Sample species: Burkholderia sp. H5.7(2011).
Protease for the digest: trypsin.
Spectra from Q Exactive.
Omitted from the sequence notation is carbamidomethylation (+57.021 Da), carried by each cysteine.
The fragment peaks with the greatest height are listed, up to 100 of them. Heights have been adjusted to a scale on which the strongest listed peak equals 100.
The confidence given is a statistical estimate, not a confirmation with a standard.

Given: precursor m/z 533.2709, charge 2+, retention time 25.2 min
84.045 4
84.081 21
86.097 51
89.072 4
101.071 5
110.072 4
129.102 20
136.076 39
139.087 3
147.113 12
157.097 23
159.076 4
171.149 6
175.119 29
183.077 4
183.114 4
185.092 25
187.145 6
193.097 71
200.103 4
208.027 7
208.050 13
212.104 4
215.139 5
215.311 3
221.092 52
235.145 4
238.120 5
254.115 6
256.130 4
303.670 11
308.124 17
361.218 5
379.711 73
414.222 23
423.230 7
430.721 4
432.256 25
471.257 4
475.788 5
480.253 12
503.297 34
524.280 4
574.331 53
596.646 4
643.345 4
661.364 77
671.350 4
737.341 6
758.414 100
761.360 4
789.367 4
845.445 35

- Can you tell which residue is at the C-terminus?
  The residue is arginine (R).

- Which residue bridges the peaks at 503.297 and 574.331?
  The step is 71.034; alanine (A) has residue mass 71.037 and matches it.

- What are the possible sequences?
  GYSPSAAASVR
Chance of being right: 99%
Lower-ranked matches: -

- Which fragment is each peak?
  136.076 [Imm-Y] | 157.097 [internal SP-CO] | 159.076 [internal SA] | 175.119 [y1] | 185.092 [internal SP] | 193.097 [a2] | 221.092 [b2] | 238.120 [internal PSA-H2O] | 256.130 [internal PSA] | 308.124 [b3] | 361.218 [y3] | 379.711 [y8 2+] | 414.222 [y9-H2O 2+] | 423.230 [y9 2+] | 432.256 [y4] | 503.297 [y5] | 574.331 [y6] | 661.364 [y7] | 758.414 [y8] | 845.445 [y9]

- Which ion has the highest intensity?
  The peak at m/z 758.414 is the ion y8, which here means the last 8 residues (PSAAASVR), charge 1+.

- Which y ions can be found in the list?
  y1, y3, y4, y5, y6, y7, y8 and y9.